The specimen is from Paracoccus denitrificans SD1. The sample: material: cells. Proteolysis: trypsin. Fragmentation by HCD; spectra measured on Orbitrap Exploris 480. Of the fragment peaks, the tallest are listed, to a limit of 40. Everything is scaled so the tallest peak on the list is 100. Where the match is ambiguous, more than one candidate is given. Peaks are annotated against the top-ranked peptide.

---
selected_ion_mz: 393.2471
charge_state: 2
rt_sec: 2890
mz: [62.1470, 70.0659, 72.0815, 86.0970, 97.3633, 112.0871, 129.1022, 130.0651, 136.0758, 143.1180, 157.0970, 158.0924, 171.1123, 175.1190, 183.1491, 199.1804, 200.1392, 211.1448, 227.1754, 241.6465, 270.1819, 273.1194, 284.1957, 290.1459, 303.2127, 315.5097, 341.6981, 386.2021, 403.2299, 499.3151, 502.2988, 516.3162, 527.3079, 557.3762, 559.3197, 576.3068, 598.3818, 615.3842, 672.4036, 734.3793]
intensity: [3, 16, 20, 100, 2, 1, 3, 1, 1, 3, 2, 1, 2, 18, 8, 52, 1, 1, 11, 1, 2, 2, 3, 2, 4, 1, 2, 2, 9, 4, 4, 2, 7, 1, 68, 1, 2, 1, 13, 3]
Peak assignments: 72.0815 imm(V), 86.0970 imm(L/I), 112.0871 imm(R-NH3), 129.1022 internal GV-CO, 143.1180 internal LG-CO, 157.0970 internal GV, 158.0924 y1-NH3, 171.1123 internal LG, 175.1190 y1, 199.1804 a2, 227.1754 b2, 270.1819 internal LGV, 273.1194 y2-NH3, 284.1957 b3, 290.1459 y2, 386.2021 y3-NH3, 403.2299 y3, 502.2988 y4, 559.3197 y5, 672.4036 y6
Proposed peptides:
#1 LLGVLDR (0.99)
Modifications: none | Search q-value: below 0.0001 | Precursor neutral mass: 784.480 Da | Stretches of unproven order: none